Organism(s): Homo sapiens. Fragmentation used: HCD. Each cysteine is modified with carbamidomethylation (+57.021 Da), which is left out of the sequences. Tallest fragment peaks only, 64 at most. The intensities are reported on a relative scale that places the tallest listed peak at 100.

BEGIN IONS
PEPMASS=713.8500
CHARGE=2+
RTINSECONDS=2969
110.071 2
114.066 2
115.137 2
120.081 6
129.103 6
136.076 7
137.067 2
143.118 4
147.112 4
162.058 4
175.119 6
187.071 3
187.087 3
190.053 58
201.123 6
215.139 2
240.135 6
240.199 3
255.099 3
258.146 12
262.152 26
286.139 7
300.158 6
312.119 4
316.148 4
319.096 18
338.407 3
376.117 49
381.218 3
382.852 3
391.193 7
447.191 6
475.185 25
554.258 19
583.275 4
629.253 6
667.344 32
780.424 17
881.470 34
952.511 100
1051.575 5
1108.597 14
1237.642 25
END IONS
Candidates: {"[+42.0106]-M[+15.9949]EGVATILYESR": "firm, 99%"}
Elemental formula: C61H99N15O22S | Calculated monoisotopic mass: 1425.6810 Da | From protein: Cytochrome P450 27C1 (CYP27C1, Q4G0S4) | Position in protein: 228-239 | Precursor neutral mass: 1425.685 Da | Residues whose order the peaks leave open: none
Peak assignments:
m/z 136.076: imm Y
m/z 162.058: a1
m/z 175.119: y1
m/z 187.071: int EG
m/z 190.053: b1
m/z 215.139: int TI
m/z 255.099: b2-CH4SO
m/z 262.152: y2
m/z 286.139: int EGV
m/z 312.119: b3-CH4SO
m/z 319.096: b2
m/z 376.117: b3
m/z 391.193: y3
m/z 447.191: a4
m/z 475.185: b4
m/z 554.258: y4
m/z 583.275: b6-CH4SO
m/z 629.253: b6-H2O
m/z 667.344: y5
m/z 780.424: y6
m/z 881.470: y7
m/z 952.511: y8
m/z 1051.575: y9
m/z 1108.597: y10
m/z 1237.642: y11